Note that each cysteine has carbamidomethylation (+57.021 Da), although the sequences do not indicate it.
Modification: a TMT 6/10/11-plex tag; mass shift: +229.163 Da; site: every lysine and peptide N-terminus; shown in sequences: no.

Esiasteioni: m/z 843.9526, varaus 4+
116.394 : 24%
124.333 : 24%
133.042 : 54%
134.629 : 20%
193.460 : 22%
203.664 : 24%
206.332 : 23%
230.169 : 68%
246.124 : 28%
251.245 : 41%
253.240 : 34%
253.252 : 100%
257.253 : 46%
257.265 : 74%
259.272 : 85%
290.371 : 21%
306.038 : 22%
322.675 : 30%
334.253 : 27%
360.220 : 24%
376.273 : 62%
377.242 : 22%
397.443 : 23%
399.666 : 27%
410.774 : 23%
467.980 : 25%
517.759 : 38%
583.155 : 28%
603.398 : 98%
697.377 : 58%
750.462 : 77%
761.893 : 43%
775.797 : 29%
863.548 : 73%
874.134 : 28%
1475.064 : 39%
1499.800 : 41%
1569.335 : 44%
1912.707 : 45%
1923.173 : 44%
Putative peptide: FNKVEDMAELTCLNEASVLFNLK
Confidence: 90%
PTMs: only the fixed ones | Calculated mass: 3371.8078 Da | Precursor error: -7.8 ppm | Explained intensity: 33% | Bonds covered: 7 of 22 | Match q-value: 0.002 | Neutral mass: 3371.781 Da | Residues whose order the peaks leave open: N2-A8, L10-V18, N21-L22
Ions assigned:
116.394 : 24% (n/a)
124.333 : 24% (n/a)
133.042 : 54% (C(cam) immonium)
134.629 : 20% (n/a)
193.460 : 22% (n/a)
203.664 : 24% (n/a)
206.332 : 23% (n/a)
230.169 : 68% (whole tag)
246.124 : 28% (n/a)
251.245 : 41% (n/a)
253.240 : 34% (n/a)
253.252 : 100% (n/a)
257.253 : 46% (n/a)
257.265 : 74% (n/a)
259.272 : 85% (n/a)
290.371 : 21% (n/a)
306.038 : 22% (n/a)
322.675 : 30% (n/a)
334.253 : 27% (n/a)
360.220 : 24% (n/a)
376.273 : 62% (y1+)
377.242 : 22% (b1+)
397.443 : 23% (n/a)
399.666 : 27% (n/a)
410.774 : 23% (n/a)
467.980 : 25% (n/a)
517.759 : 38% (n/a)
583.155 : 28% (n/a)
603.398 : 98% (y3+)
697.377 : 58% (b8++)
750.462 : 77% (y4+)
761.893 : 43% (b9++)
775.797 : 29% (n/a)
863.548 : 73% (y5+)
874.134 : 28% (n/a)
1475.064 : 39% (n/a)
1499.800 : 41% (n/a)
1569.335 : 44% (n/a)
1912.707 : 45% (n/a)
1923.173 : 44% (n/a)

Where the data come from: The sample material stems from Mytilus galloprovincialis. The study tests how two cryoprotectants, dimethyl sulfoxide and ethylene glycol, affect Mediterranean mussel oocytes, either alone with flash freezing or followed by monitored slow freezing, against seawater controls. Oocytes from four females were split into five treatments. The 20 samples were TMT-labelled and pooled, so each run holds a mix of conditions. Conditions of this sample: material: oocytes; multiplexed conditions: seawater control, DMSO 1.5 M, ethylene glycol 1.5 M, each cryoprotectant with flash freezing or monitored slow freezing; fraction: 7. Enzymatic digestion was performed using trypsin. Instrument of acquisition: LTQ Orbitrap Elite.